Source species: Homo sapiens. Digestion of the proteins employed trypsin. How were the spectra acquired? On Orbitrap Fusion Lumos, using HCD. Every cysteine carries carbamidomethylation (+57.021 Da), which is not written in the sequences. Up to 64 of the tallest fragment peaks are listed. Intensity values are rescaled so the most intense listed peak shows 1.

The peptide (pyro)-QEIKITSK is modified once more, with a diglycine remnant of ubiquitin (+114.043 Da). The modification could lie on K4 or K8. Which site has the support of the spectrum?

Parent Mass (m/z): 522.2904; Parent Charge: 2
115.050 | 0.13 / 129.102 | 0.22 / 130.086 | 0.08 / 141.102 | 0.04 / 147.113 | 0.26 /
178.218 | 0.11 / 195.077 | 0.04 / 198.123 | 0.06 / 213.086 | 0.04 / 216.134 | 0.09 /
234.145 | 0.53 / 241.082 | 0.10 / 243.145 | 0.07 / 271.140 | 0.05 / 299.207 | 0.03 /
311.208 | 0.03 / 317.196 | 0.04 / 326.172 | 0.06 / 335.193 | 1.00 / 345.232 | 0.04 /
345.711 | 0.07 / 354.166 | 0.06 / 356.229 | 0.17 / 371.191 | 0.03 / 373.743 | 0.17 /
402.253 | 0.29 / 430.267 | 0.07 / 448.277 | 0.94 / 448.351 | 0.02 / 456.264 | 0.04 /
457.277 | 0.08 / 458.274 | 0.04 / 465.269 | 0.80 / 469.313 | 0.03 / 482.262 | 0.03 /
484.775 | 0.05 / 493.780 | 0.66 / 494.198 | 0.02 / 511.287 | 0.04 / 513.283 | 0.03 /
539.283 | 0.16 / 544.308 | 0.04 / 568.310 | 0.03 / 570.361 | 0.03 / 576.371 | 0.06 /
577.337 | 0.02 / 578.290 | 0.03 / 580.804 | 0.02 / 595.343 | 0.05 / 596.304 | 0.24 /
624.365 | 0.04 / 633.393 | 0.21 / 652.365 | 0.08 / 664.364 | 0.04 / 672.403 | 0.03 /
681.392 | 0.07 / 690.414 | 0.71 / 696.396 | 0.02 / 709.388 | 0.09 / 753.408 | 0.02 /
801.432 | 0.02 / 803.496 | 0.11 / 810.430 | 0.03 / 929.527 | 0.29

The evidence from y(2) at 234.145, y(3) at 335.193 and y(4) at 448.277 fits K4 and not K8. Site: K4. Peptide: (pyro)-QEIK(gg)ITSK.

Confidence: almost certain
What each peak is: 129.10 (y(1)-H2O) | 130.09 (y(1)-NH3) | 147.11 (y(1)) | 213.09 (a(2)) | 216.13 (y(2)-H2O) | 234.15 (y(2)) | 241.08 (b(2)) | 326.17 (a(3)) | 335.19 (y(3)) | 345.71 (y(5)^2) | 354.17 (b(3)) | 356.23 (internal IK(gg)) | 402.25 (y(6)^2) | 430.27 (y(4)-H2O) | 448.28 (y(4)) | 457.28 (internal K(gg)IT) | 469.31 (internal IK(gg)I) | 513.28 (parent-H2O^2) | 544.31 (internal K(gg)ITS) | 568.31 (a(4)) | 570.36 (internal IK(gg)IT) | 578.29 (b(4)-H2O) | 596.30 (b(4)) | 672.40 (y(5)-H2O) | 681.39 (a(5)) | 690.41 (y(5)) | 709.39 (b(5)) | 803.50 (y(6)) | 810.43 (b(6))